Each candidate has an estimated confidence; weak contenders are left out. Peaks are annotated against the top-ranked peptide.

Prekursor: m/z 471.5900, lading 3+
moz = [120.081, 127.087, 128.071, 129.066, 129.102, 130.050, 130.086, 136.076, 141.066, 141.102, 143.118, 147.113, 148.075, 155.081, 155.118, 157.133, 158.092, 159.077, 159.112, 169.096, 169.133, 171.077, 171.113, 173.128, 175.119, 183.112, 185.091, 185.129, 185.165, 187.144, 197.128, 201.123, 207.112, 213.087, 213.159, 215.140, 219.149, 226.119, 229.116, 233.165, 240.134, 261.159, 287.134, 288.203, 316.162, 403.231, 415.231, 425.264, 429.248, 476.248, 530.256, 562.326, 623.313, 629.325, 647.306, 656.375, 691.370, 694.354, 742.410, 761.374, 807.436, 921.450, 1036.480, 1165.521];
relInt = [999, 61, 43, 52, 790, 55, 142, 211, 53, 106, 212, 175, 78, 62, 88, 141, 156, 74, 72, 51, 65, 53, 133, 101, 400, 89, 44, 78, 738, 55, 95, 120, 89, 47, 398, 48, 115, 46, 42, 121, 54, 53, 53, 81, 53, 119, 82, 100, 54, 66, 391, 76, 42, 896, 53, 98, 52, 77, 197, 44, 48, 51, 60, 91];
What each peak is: 175.119 (y1 +R); 629.325 (y5); 742.410 (y6 +L); 562.326 (b10^2); 158.092 (y1-NH3); 240.134 (b2-H2O)
Plausible peptides:
#1 KELGENLPIEDR, probability 85%
Mods: none | Formula: C60H101N17O22 | Share of listed intensity explained: 19% | Bonds covered: 4 of 11 | Source protein: Serine/threonine-protein phosphatase 2A 65 kDa regulatory subunit A beta isoform (PPP2R1B, P30154) | Position in protein: 319-330 | Measured neutral mass: 1411.748 Da | Residues the ladder does not order: K1-N6, P8-E10

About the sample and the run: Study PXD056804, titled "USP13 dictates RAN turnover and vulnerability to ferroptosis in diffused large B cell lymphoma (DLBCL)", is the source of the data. The biological material was derived from Homo sapiens. The study sought substrates of the deubiquitinase USP13, which is implicated in diffuse large B cell lymphoma. HEK293T cells were transfected with empty vector or a USP13 plasmid, and label-free LC-MS/MS was used to find proteins upregulated by USP13 overexpression and proteins co-immunoprecipitated with USP13. Two replicate runs per condition are included. Conditions of this sample: strain: HEK293T; material: cells; genotype: empty vector; medium: DMEM with 10% fetal bovine serum; time: 48 h after transfection. Peptides were generated by digestion with trypsin. For these measurements the instrument was Q Exactive and fragmentation was done by HCD.